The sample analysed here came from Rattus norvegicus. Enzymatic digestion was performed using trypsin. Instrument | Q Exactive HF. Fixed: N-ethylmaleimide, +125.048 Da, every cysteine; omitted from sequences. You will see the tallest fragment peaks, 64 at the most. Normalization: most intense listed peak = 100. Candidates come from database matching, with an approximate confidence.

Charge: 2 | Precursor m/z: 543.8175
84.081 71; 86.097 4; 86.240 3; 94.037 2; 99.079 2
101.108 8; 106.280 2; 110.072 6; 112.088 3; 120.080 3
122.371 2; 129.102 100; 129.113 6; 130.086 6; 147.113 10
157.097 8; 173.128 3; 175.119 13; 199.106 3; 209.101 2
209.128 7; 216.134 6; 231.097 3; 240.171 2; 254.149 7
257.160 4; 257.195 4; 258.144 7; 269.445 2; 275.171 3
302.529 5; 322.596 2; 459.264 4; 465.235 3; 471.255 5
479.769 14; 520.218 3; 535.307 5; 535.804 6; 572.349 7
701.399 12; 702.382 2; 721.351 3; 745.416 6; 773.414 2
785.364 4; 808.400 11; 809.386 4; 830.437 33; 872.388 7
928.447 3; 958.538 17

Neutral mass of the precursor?
From (m/z − 1.00728) × 2 we get 1085.620 Da.

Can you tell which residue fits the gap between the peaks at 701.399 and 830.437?
The difference is 129.038, which corresponds to glutamate (E), residue mass 129.043.

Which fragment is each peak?
175.119 = y1; 459.264 = y4; 572.349 = y5; 701.399 = y6; 830.437 = y7; 958.538 = y8; 479.769 = y8(2+); 257.195 = b2; 258.144 = b4(2+); 257.160 = y2-NH3; 471.255 = y8-NH3(2+); 240.171 = b2-NH3; 101.108 = a1; 535.307 = precursor-NH3(2+); 84.081 = immonium K-NH3; 86.097 = immonium L/I; 112.088 = immonium R-NH3; 129.113 = immonium R; 535.804 = precursor-NH3(2+) M+1

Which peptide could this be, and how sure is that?
1) KKEELNAVR (confidence 99%)

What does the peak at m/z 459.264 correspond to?
m/z 459.264 is assigned as y4, that is, the last 4 residues (NAVR), charge 1+.

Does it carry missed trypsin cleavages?
The count is 2, after K1 and K2.

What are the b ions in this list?
b2 and b4.

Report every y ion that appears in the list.
y1, y4, y5, y6, y7 and y8.